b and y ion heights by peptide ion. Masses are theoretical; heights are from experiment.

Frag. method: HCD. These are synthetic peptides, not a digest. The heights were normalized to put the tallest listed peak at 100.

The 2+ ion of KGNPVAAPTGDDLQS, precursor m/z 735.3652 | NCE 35
106.0499|7 <y1>; 186.1237|3 <b2>; 234.1084|31 <y2>
300.1666|24 <b3>; 347.1925|3 <y3>; 397.2194|7 <b4>
496.2878|30 <b5>; 562.2725|1 <b12^2>; 567.3250|45 <b6>
638.3621|100 <b7>; 832.3683|12 <y8>; 836.4625|10 <b9>
893.4839|3 <b10>; 903.4054|3 <y9>; 1008.5109|6 <b11>
1123.5378|48 <b12>; 1236.6219|10 <b13>

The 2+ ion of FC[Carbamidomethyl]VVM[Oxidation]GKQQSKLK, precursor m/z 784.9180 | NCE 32
147.1128|13 <y1>; 260.1969|19 <y2>; 308.1064|100 <b2>
388.2918|11 <y3>; 407.1747|67 <b3>; 475.3239|8 <y4>
506.2432|17 <b4>; 532.3000|7 <y9^2>; 581.8343|10 <y10^2>
603.3824|9 <y5>; 631.3685|12 <y11^2>; 653.2786|5 <b5>
655.3232|7 <b11^2>; 711.3838|14 <y12^2>; 711.8652|17 <b12^2>
731.4410|12 <y6>; 859.5359|8 <y7>; 916.5574|48 <y8>
1063.5929|32 <y9>; 1162.6613|21 <y10>; 1261.7296|14 <y11>

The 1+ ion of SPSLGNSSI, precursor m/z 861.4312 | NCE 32
132.1019|4 <y1>; 185.0921|81 <b2>; 219.1339|15 <y2>
272.1241|100 <b3>; 306.1660|12 <y3>; 385.2082|29 <b4>
420.2089|4 <y4>; 477.2303|11 <y5>; 556.2725|51 <b6>
590.3144|13 <y6>; 643.3046|32 <b7>; 730.3366|9 <b8>
774.3992|23 <y8>

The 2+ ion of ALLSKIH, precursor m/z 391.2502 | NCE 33
156.0768|100 <y1>; 185.1284|35 <b2>; 269.1608|48 <y2>
298.2125|2 <b3>; 299.1896|12 <y5^2>; 355.7316|6 <y6^2>
397.2558|12 <y3>; 484.2878|70 <y4>; 597.3719|60 <y5>
710.4559|3 <y6>

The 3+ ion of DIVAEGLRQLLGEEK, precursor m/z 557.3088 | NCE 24
229.1183|19 <b2>; 276.1554|1 <y2>; 328.1867|4 <b3>
399.2238|1 <b4>; 462.2195|1 <y4>; 571.8300|6 <y10^2>
575.3035|1 <y5>; 636.3513|9 <y11^2>; 671.8699|44 <y12^2>
721.4041|100 <y13^2>

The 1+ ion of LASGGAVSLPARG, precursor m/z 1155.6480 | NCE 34
232.1404|12 <y2>; 386.2034|16 <b5>; 400.2303|100 <y4>
457.2405|47 <b6>; 513.3143|35 <y5>; 556.3090|32 <b7>
600.3464|14 <y6>; 643.3409|32 <b8>; 699.4148|12 <y7>
756.4250|26 <b9>; 770.4519|11 <y8>; 827.4734|16 <y9>
884.4948|19 <y10>; 971.5269|12 <y11>; 1080.6160|42 <b12>

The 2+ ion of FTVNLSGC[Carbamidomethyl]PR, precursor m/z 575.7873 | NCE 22
249.1234|20 <b2>; 272.1717|8 <y2>; 348.1918|2 <b3>
402.1951|2 <y7^2>; 432.2024|3 <y3>; 451.7293|18 <y8^2>
462.2347|9 <b4>; 489.2238|24 <y4>; 502.2531|3 <y9^2>
575.3188|56 <b5>; 576.2559|100 <y5>; 662.3508|3 <b6>
689.3399|20 <y6>; 803.3829|41 <y7>; 879.4029|2 <b8>
902.4512|24 <y8>; 1003.4990|3 <y9>

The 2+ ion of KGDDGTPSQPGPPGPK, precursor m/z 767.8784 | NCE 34
147.1128|5 <y1>; 186.1237|7 <b2>; 244.1656|13 <y2>
301.1506|12 <b3>; 301.1870|7 <y3>; 398.2398|22 <y4>
416.1776|22 <b4>; 473.1991|3 <b5>; 495.2926|49 <y5>
552.3140|13 <y6>; 574.2467|26 <b6>; 649.3668|100 <y7>
777.4254|4 <y8>; 864.4574|7 <y9>; 886.3901|16 <b9>
961.5101|65 <y10>; 1040.4644|10 <b11>; 1062.5579|5 <y11>
1119.5793|18 <y12>; 1234.6062|5 <y13>; 1406.6547|7 <y15>

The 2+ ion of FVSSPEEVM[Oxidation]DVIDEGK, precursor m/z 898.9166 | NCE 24
147.1128|1 <y1>; 204.1343|10 <y2>; 247.1441|35 <b2>
333.1768|6 <y3>; 334.1761|11 <b3>; 421.2082|7 <b4>
448.2038|18 <y4>; 561.2878|12 <y5>; 647.3035|2 <b6>
660.3563|5 <y6>; 688.8162|100 <y12^2>; 732.3322|27 <y13^2>
775.3832|6 <y7>; 775.8481|21 <y14^2>; 776.3461|12 <b7>
825.3824|2 <y15^2>; 875.4146|3 <b8>; 922.4186|13 <y8>
1021.4871|11 <y9>; 1137.4769|1 <b10>; 1150.5297|8 <y10>
1236.5453|2 <b11>; 1279.5723|4 <y11>; 1349.6294|2 <b12>
1376.6250|48 <y12>; 1463.6570|7 <y13>; 1464.6562|5 <b13>
1550.6891|22 <y14>

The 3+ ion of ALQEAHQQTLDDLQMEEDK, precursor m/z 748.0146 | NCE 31
147.1128|24 <y1>; 185.1284|62 <b2>; 262.1397|56 <y2>
313.1870|19 <b3>; 391.1823|35 <y3>; 442.2296|6 <b4>
453.7250|5 <b8^2>; 504.2489|12 <b9^2>; 513.2667|4 <b5>
520.2249|57 <y4>; 560.7909|3 <b10^2>; 650.3256|16 <b6>
651.2654|100 <y5>; 675.8179|6 <b12^2>; 778.3842|23 <b7>
779.3240|59 <y6>; 796.3892|4 <b14^2>; 865.3885|22 <y14^2>
892.4081|51 <y7>; 900.9070|7 <y15^2>; 906.4428|26 <b8>
965.4283|15 <y16^2>; 1007.4350|66 <y8>; 1029.4576|14 <y17^2>
1120.5746|6 <b10>; 1122.4619|91 <y9>; 1235.5460|32 <y10>
1336.5936|23 <y11>; 1350.6284|15 <b12>; 1463.7125|4 <b13>
1592.7108|7 <y13>

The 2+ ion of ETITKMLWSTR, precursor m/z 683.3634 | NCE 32
175.1190|13 <y1>; 231.0975|24 <b2>; 276.1666|4 <y2>
344.1816|8 <b3>; 363.1987|17 <y3>; 445.2293|7 <b4>
461.2524|12 <y7^2>; 511.7762|17 <y8^2>; 549.2780|34 <y4>
568.3182|14 <y9^2>; 573.3243|2 <b5>; 618.8421|11 <y10^2>
662.3621|49 <y5>; 704.3647|7 <b6>; 793.4025|100 <y6>
817.4488|2 <b7>; 921.4975|55 <y7>; 1022.5452|73 <y8>
1135.6293|15 <y9>